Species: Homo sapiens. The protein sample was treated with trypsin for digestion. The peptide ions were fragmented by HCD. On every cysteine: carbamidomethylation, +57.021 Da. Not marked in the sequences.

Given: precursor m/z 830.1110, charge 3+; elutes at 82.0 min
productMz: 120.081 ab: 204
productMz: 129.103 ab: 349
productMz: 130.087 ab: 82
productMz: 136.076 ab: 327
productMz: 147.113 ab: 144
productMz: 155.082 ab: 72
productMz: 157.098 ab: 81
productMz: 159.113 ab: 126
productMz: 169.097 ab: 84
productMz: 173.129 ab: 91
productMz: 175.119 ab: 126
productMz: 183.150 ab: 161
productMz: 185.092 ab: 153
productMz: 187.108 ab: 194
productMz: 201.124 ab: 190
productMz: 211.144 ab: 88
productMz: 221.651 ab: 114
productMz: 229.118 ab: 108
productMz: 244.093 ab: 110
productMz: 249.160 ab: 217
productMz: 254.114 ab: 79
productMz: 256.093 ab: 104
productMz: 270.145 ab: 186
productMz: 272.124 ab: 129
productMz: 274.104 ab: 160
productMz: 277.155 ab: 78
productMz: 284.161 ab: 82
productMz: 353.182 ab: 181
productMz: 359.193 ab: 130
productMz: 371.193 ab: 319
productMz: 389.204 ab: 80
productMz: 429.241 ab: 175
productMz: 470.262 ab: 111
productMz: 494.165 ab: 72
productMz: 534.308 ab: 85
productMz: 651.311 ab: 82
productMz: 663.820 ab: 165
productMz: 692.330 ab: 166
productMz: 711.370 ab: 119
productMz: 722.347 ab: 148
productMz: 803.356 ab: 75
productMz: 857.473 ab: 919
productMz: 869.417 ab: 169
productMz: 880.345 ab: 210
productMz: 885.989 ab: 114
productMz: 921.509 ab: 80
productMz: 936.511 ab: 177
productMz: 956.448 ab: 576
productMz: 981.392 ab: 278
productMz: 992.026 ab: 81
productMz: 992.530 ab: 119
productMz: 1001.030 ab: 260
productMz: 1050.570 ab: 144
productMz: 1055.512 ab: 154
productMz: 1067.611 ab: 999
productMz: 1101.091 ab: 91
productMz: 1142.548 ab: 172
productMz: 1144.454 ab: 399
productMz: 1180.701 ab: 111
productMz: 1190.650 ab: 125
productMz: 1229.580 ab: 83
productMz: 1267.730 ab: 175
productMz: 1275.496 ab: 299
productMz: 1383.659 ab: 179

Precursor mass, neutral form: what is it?
2487.311 Da, calculated as (m/z − 1.00728) × 3.

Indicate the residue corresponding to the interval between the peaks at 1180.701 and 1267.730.
The gap comes to 87.029. The residue that fits is serine (S), residue mass 87.032.

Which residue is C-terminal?
Lysine, written K.

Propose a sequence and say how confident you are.
VSTTVETFQDLSLPIPGKEDLAK
ID confidence: confident
Other contenders: nothing close

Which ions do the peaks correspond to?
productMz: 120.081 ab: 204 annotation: imm F
productMz: 129.103 ab: 349 annotation: y1-H2O
productMz: 130.087 ab: 82 annotation: y1-NH3
productMz: 136.076 ab: 327 annotation: unknown
productMz: 147.113 ab: 144 annotation: y1
productMz: 155.082 ab: 72 annotation: int(PG)
productMz: 157.098 ab: 81 annotation: unknown
productMz: 159.113 ab: 126 annotation: a2
productMz: 169.097 ab: 84 annotation: b2-H2O
productMz: 173.129 ab: 91 annotation: unknown
productMz: 175.119 ab: 126 annotation: unknown
productMz: 183.150 ab: 161 annotation: int(LP-CO)
productMz: 185.092 ab: 153 annotation: unknown
productMz: 187.108 ab: 194 annotation: b2
productMz: 201.124 ab: 190 annotation: y2-NH3
productMz: 211.144 ab: 88 annotation: int(LP)
productMz: 221.651 ab: 114 annotation: unknown
productMz: 229.118 ab: 108 annotation: int(VE)
productMz: 244.093 ab: 110 annotation: int(QD)
productMz: 249.160 ab: 217 annotation: unknown
productMz: 254.114 ab: 79 annotation: unknown
productMz: 256.093 ab: 104 annotation: unknown
productMz: 270.145 ab: 186 annotation: b3-H2O
productMz: 272.124 ab: 129 annotation: unknown
productMz: 274.104 ab: 160 annotation: unknown
productMz: 277.155 ab: 78 annotation: unknown
productMz: 284.161 ab: 82 annotation: unknown
productMz: 353.182 ab: 181 annotation: unknown
productMz: 359.193 ab: 130 annotation: unknown
productMz: 371.193 ab: 319 annotation: b4-H2O
productMz: 389.204 ab: 80 annotation: b4
productMz: 429.241 ab: 175 annotation: y8++
productMz: 470.262 ab: 111 annotation: b5-H2O
productMz: 494.165 ab: 72 annotation: unknown
productMz: 534.308 ab: 85 annotation: y10++
productMz: 651.311 ab: 82 annotation: unknown
productMz: 663.820 ab: 165 annotation: unknown
productMz: 692.330 ab: 166 annotation: unknown
productMz: 711.370 ab: 119 annotation: unknown
productMz: 722.347 ab: 148 annotation: unknown
productMz: 803.356 ab: 75 annotation: unknown
productMz: 857.473 ab: 919 annotation: y8
productMz: 869.417 ab: 169 annotation: unknown
productMz: 880.345 ab: 210 annotation: unknown
productMz: 885.989 ab: 114 annotation: y16++
productMz: 921.509 ab: 80 annotation: unknown
productMz: 936.511 ab: 177 annotation: y17++
productMz: 956.448 ab: 576 annotation: unknown
productMz: 981.392 ab: 278 annotation: unknown
productMz: 992.026 ab: 81 annotation: y18-H2O++
productMz: 992.530 ab: 119 annotation: y18-H2O++ isotope
productMz: 1001.030 ab: 260 annotation: y18++
productMz: 1050.570 ab: 144 annotation: y19++
productMz: 1055.512 ab: 154 annotation: unknown
productMz: 1067.611 ab: 999 annotation: y10
productMz: 1101.091 ab: 91 annotation: y20++
productMz: 1142.548 ab: 172 annotation: unknown
productMz: 1144.454 ab: 399 annotation: unknown
productMz: 1180.701 ab: 111 annotation: y11
productMz: 1190.650 ab: 125 annotation: unknown
productMz: 1229.580 ab: 83 annotation: unknown
productMz: 1267.730 ab: 175 annotation: y12
productMz: 1275.496 ab: 299 annotation: unknown
productMz: 1383.659 ab: 179 annotation: unknown

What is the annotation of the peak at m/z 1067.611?
That's y10 at m/z 1067.611, in other words the last 10 residues (PIPGKEDLAK), charge 1+.

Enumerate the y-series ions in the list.
y1, y8, y10, y11, y12, y16, y17, y18, y19 and y20.

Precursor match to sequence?
The theoretical m/z is 830.1109, which gives an error of +0.1 ppm.

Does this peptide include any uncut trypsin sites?
1 skipped, after K18.